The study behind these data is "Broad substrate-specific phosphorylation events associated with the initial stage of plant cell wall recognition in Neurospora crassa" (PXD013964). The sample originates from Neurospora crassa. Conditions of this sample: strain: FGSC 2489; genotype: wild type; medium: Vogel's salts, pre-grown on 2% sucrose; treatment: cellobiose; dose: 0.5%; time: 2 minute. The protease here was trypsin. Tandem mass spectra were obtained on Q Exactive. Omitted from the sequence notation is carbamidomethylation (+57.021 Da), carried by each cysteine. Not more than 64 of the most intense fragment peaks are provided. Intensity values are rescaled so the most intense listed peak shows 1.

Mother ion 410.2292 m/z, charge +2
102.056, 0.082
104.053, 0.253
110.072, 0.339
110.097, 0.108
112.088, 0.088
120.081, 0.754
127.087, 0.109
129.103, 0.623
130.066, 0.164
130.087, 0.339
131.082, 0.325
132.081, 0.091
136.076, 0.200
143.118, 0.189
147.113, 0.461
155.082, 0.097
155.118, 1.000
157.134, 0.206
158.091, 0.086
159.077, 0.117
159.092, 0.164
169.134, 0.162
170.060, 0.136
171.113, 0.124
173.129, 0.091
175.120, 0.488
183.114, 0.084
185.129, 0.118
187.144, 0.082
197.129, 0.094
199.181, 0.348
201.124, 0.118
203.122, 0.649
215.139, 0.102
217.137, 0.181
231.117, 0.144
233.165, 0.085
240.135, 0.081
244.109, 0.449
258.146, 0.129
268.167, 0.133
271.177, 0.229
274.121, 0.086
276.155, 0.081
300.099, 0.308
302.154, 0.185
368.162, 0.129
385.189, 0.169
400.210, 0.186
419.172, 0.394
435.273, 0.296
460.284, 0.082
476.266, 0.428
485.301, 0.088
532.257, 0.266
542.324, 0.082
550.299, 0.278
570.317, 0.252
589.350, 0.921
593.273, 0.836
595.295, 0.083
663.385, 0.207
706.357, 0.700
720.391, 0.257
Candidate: VMLGMLR, probable, 90%
Mods: none
Elemental formula: C35H66N10O8S2
Theoretical neutral mass: 818.4507 Da
Precursor error: -8.3 ppm
Bonds covered: 4 of 6
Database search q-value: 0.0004
Residues the ladder does not order: G4-L6
Annotation: {"175.120": "y1", "476.266": "y4", "589.350": "y5", "720.391": "y6", "231.117": "b2", "158.091": "y1-NH3", "271.177": "y2-NH3", "203.122": "a2", "302.154": "internal MLG", "104.053": "immonium M", "112.088": "immonium R-NH3"}